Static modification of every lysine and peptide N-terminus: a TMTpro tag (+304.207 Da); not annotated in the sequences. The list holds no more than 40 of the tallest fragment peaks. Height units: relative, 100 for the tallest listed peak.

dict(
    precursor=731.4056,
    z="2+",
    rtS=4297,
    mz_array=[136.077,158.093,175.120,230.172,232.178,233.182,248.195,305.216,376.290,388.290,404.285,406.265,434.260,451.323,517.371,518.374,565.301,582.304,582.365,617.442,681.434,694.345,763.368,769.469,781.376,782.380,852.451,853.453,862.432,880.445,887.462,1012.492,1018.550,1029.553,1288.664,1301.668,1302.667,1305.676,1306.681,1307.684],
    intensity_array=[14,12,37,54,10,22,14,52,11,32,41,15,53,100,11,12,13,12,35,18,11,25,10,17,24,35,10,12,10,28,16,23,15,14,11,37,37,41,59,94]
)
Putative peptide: EMESVMK
Match probability: 0.99
PTMs: only the fixed ones
Formula: C50[13C]14H110N10[15N]4O19S2
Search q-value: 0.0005
From protein: E3 ubiquitin-protein ligase UBR3 (Ubr3, Q5U430)
Position in protein: 1418-1424
Taxon: Mus musculus
Precursor neutral mass: 1460.797 Da
Order not fixed by the main ion series: none
Identified fragments: 451.323 = y1; 582.365 = y2; 681.434 = y3; 434.260 = b1; 565.301 = b2; 694.345 = b3; 781.376 = b4; 880.445 = b5; 763.368 = b4-H2O; 862.432 = b5-H2O; 406.265 = a1; 852.451 = a5; 305.216 = intact tag

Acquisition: This sample is of Mus musculus origin. Experimental condition: run type: fraction series; material: cerebellum; fraction: 64. Proteins were digested with trypsin. Mass spectrometer Orbitrap Exploris 480, fragmentation HCD.